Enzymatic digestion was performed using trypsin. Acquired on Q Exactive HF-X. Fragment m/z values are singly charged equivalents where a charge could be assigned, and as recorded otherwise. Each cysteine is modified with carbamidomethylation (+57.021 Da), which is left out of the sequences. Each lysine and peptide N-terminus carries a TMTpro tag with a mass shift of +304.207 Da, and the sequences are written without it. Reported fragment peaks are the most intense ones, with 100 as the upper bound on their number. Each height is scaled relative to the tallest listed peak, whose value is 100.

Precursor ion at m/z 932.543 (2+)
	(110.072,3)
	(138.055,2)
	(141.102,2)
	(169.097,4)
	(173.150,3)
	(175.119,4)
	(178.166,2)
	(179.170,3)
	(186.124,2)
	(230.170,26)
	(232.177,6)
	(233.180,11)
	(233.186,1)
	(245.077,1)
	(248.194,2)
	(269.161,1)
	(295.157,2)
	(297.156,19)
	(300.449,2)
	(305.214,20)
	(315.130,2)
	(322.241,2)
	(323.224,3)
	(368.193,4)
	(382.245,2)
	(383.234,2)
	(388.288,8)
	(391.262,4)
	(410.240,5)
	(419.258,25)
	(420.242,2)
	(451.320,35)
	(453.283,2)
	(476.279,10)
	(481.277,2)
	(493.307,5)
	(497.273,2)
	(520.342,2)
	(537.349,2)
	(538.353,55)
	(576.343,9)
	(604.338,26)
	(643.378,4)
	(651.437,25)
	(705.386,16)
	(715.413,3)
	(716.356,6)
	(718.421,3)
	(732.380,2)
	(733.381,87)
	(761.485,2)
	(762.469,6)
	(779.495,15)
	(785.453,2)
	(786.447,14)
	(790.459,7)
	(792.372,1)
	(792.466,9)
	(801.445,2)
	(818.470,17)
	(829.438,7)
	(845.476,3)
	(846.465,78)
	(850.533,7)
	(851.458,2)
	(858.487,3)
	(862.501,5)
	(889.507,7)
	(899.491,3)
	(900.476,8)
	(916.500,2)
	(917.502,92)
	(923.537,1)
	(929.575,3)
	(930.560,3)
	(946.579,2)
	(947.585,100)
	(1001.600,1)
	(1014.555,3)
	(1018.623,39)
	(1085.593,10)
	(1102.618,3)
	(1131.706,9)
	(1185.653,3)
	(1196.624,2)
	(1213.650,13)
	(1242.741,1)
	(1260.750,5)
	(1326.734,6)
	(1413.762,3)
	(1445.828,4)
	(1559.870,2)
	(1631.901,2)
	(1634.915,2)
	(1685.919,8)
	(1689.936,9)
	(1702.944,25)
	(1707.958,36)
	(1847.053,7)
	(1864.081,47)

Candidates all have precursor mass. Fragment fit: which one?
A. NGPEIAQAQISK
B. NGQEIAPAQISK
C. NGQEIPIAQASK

The peptide is NGQEIAPAQISK (B).

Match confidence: 99%
Identified fragments: {"internal AP-28": 141.102, "internal AP": 169.097, "internal PAQ": 297.156, "tag ion": 305.214, "internal GQE": 315.130, "internal APAQ": 368.193, "a1": 391.262, "internal PAQI": 410.240, "b1": 419.258, "y1": 451.320, "b2": 476.279, "internal PAQIS": 497.273, "y2-18": 520.342, "y2": 538.353, "a3": 576.343, "b3": 604.338, "y3": 651.437, "a4": 705.386, "b4-17": 716.356, "b4": 733.381, "y4-18": 761.485, "y4-17": 762.469, "y4": 779.495, "a5": 818.470, "b5-17": 829.438, "b5": 846.465, "y5": 850.533, "a6": 889.507, "b6-18": 899.491, "b6-17": 900.476, "b6": 917.502, "p-18(2+)": 923.537, "y6-18": 929.575, "y6-17": 930.560, "y6": 947.585, "y7-17": 1001.600, "b7": 1014.555, "y7": 1018.623, "b8": 1085.593, "y8": 1131.706, "a9": 1185.653, "b9-17": 1196.624, "b9": 1213.650, "y9-18": 1242.741, "y9": 1260.750, "b10": 1326.734, "b11": 1413.762, "y11": 1445.828, "p": 1864.081}